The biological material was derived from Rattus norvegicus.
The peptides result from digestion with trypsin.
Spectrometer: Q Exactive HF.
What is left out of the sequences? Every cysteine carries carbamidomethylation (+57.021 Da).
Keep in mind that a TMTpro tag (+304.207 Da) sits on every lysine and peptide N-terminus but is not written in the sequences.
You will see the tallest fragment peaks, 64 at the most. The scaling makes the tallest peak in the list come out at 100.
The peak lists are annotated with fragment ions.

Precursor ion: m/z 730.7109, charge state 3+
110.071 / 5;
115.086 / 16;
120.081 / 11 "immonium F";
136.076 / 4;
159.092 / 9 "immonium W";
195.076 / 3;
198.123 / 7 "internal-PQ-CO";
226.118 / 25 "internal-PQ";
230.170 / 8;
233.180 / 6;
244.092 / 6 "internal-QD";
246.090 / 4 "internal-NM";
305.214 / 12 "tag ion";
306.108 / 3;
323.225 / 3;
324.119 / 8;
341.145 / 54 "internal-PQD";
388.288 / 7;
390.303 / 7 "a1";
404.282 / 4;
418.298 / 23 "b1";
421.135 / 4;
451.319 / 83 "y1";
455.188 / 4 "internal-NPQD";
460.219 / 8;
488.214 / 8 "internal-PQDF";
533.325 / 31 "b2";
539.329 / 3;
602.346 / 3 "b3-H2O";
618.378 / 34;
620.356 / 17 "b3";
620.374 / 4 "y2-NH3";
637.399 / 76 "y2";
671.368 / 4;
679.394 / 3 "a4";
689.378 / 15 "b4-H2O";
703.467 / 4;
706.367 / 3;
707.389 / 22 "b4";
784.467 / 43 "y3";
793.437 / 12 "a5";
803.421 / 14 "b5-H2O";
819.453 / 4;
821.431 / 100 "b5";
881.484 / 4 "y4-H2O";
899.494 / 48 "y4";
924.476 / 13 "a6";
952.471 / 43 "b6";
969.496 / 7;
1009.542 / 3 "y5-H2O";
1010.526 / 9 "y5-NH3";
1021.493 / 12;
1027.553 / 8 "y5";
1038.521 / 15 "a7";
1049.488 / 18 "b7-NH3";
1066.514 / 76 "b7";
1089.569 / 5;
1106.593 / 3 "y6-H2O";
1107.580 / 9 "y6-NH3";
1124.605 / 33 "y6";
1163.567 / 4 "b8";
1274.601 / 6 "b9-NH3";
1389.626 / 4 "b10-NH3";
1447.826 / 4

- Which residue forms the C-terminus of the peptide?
  Lysine, symbol K.

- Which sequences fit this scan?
  IDSSNMNPQDFWK
Estimated probability: 99%
Could also be: nothing close

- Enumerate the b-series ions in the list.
  b1, b2, b3, b4, b5, b6, b7 and b8.